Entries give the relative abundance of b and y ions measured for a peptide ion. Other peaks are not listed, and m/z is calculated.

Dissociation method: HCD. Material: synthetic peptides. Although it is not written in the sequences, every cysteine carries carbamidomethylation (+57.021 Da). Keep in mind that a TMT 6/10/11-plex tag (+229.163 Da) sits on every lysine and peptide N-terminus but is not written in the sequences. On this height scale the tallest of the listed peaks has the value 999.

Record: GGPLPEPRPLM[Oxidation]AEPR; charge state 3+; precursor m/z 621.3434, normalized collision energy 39
pk 175.119 160 [y1]
pk 272.172 999 [y2]
pk 287.192 50 [b1]
pk 344.213 120 [b2]
pk 441.266 20 [b3]
pk 472.251 20 [y4]
pk 517.303 60 [b8++]
pk 541.792 150 [y9++]
pk 554.350 310 [b4]
pk 622.372 10 [b10++]
pk 651.403 10 [b5]
pk 695.889 10 [b11++]
pk 731.408 10 [b12++]
pk 780.445 390 [b6]
pk 788.419 10 [y14++]
pk 795.929 50 [b13++]
pk 829.424 30 [y7]
pk 844.456 10 [b14++]

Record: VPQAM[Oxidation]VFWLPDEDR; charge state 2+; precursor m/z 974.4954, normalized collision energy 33
pk 175.119 180 [y1]
pk 290.146 100 [y2]
pk 329.239 999 [b1]
pk 419.188 190 [y3]
pk 426.291 10 [b2]
pk 554.350 30 [b3]
pk 625.387 40 [b4]
pk 631.268 140 [y5]
pk 744.352 50 [y6]
pk 772.422 10 [b5]
pk 810.380 60 [y13++]
pk 871.491 10 [b6]
pk 930.432 50 [y7]
pk 1018.559 10 [b7]
pk 1077.500 50 [y8]
pk 1176.568 20 [y9]
pk 1204.639 10 [b8]
pk 1317.723 20 [b9]
pk 1394.641 10 [y11]
pk 1619.752 40 [y13]

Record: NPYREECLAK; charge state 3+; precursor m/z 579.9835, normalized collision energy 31
pk 344.213 599 [b1]
pk 360.717 40 [y4++]
pk 376.276 579 [y1]
pk 380.719 260 [b4++]
pk 445.240 140 [b5++]
pk 447.313 709 [y2]
pk 509.761 559 [b6++]
pk 560.397 340 [y3]
pk 589.777 120 [b7++]
pk 604.329 160 [b3]
pk 646.319 190 [b8++]
pk 681.837 170 [b9++]
pk 697.869 999 [y9++]
pk 720.428 410 [y4]
pk 849.470 100 [y5]
pk 978.513 140 [y6]

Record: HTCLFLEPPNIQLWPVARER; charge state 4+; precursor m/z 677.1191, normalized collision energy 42
pk 175.119 350 [y1]
pk 304.162 60 [y2]
pk 314.657 999 [b3++]
pk 364.214 60 [y6++]
pk 367.229 320 [b1]
pk 371.199 589 [b4++]
pk 444.734 90 [b5++]
pk 457.254 80 [y7++]
pk 468.277 280 [b2]
pk 493.612 70 [y12+++]
pk 513.796 90 [y8++]
pk 525.963 110 [y13+++]
pk 577.825 130 [y9++]
pk 628.307 709 [b3]
pk 634.367 150 [y10++]
pk 691.389 210 [y11++]
pk 727.421 260 [y6]
pk 739.915 709 [y12++]
pk 741.392 759 [b4]
pk 780.416 320 [y19+++]
pk 788.441 879 [y13++]
pk 844.453 70 [b19+++]
pk 888.460 390 [b5]
pk 909.505 70 [y15++]
pk 1001.544 70 [b6]

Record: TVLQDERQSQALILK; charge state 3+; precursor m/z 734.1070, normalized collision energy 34
pk 331.218 105 [b1]
pk 376.276 158 [y1]
pk 430.286 105 [b2]
pk 489.360 210 [y2]
pk 536.303 53 [b7++]
pk 543.370 53 [b3]
pk 602.444 105 [y3]
pk 643.411 105 [y9++]
pk 671.429 53 [b4]
pk 707.933 999 [y10++]
pk 715.528 53 [y4]
pk 743.397 105 [b11++]
pk 786.456 421 [b5]
pk 799.939 105 [b12++]
pk 856.481 53 [b13++]

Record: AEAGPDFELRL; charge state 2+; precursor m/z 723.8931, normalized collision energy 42
pk 132.102 10 [y1]
pk 288.203 579 [y2]
pk 301.207 380 [b1]
pk 401.287 579 [y3]
pk 430.250 609 [b2]
pk 501.287 360 [b3]
pk 530.330 60 [y4]
pk 558.308 500 [b4]
pk 655.361 20 [b5]
pk 658.346 60 [b10++]
pk 677.398 639 [y5]
pk 770.388 999 [b6]
pk 792.425 30 [y6]
pk 889.478 90 [y7]
pk 917.457 170 [b7]
pk 946.499 90 [y8]
pk 1017.536 150 [y9]
pk 1046.499 260 [b8]
pk 1146.579 70 [y10]
pk 1159.583 50 [b9]

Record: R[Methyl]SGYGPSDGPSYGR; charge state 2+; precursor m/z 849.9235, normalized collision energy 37
pk 175.119 120 [y1]
pk 232.140 20 [y2]
pk 395.204 10 [y3]
pk 400.287 110 [b1]
pk 487.319 20 [b2]
pk 532.272 160 [b8++]
pk 544.340 20 [b3]
pk 560.783 20 [b9++]
pk 579.289 20 [y5]
pk 636.310 999 [y6]
pk 652.825 50 [b11++]
pk 707.404 30 [b4]
pk 734.357 30 [b12++]
pk 751.337 50 [y7]
pk 762.868 40 [b13++]
pk 764.425 20 [b5]
pk 935.422 30 [y9]
pk 948.510 20 [b7]
pk 992.443 40 [y10]
pk 1063.537 589 [b8]
pk 1120.558 20 [b9]
pk 1212.528 20 [y12]
pk 1299.560 50 [y13]
pk 1304.643 20 [b11]
pk 1467.707 10 [b12]
pk 1524.728 30 [b13]